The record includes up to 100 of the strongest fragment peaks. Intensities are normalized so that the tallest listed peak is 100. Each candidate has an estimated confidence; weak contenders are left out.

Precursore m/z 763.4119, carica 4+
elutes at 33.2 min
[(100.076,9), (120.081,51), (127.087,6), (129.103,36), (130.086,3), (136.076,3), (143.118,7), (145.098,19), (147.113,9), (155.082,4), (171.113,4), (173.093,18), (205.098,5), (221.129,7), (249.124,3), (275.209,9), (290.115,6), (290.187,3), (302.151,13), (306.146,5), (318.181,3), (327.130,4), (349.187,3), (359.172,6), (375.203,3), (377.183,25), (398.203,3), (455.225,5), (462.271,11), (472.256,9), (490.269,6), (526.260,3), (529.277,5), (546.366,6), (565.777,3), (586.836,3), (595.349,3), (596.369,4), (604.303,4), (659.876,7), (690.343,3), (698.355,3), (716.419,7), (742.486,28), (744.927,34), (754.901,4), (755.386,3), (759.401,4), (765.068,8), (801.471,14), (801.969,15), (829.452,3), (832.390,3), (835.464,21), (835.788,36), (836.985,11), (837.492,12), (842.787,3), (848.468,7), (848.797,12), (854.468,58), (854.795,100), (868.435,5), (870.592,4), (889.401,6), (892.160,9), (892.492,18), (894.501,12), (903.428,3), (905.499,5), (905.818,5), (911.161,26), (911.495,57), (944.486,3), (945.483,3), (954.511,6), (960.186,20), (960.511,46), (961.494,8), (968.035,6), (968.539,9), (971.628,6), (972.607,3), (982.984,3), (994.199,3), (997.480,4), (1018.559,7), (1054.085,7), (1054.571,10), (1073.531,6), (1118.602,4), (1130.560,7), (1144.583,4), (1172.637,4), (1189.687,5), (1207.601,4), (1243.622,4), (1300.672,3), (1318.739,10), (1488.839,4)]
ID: ATFGIGPGDKATFDALGIEW[Dioxidation]TKPVGTIKK (prob. 90%)
Formula: C140H220N34O42; Monoisotopic mass: 3049.6124 Da; Bonds covered: 21 of 28; Protein match: 5,10-methylenetetrahydromethanopterin reductase (mer, Q6M159); Residues: 88-116; Taxon: Methanococcus maripaludis; Observed mass: 3049.618 Da
Annotated peaks: 120.081: immonium F, 129.103: y1-H2O+, 130.086: y1-NH3+, 143.118: int(GI-CO), 145.098: a2+, 147.113: y1+, 155.082: b2-H2O+, 171.113: int(GI), 173.093: b2+, 205.098: int(FG), 221.129: int(TF-CO), 249.124: int(TF), 275.209: y2+, 302.151: b3-H2O+, 306.146: int(TFG), 318.181: int(FGI), 327.130: int(GPGD), 349.187: a4+, 359.172: b4-H2O+, 375.203: int(FGIG), 377.183: b4+, 398.203: int(PGDK), 462.271: a5+, 472.256: b5-H2O+, 490.269: b5+, 529.277: b6-H2O+, 546.366: y5+, 586.836: y10-NH3++, 595.349: y10++, 659.876: y11++, 716.419: y12++, 742.486: y7+, 744.927: y13++, 801.471: y14++, 801.969: y14++ iso1, 835.464: y23+++, 836.985: y15++, 837.492: y15++ iso1, 854.468: y24+++, 854.795: y24+++ iso1, 870.592: y8+, 892.160: y25+++, 892.492: y25+++ iso1, 894.501: y16++, 911.161: y26+++, 911.495: y26+++ iso1, 944.486: b10+, 945.483: b10+ iso1, 960.186: y27+++, 968.035: y17++, 968.539: y17++ iso1, 971.628: y9+, 1018.559: y18++, 1054.085: y19++, 1189.687: y10+, 1318.739: y11+, 1488.839: y13+

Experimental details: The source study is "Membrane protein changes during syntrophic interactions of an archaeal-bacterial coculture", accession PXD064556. Organisms in this study: Nitratidesulfovibrio vulgaris str. Hildenborough and Methanococcus maripaludis S2. The peptides come from proteins digested with trypsin. Instrument: Orbitrap Exploris 480; fragmentation: HCD.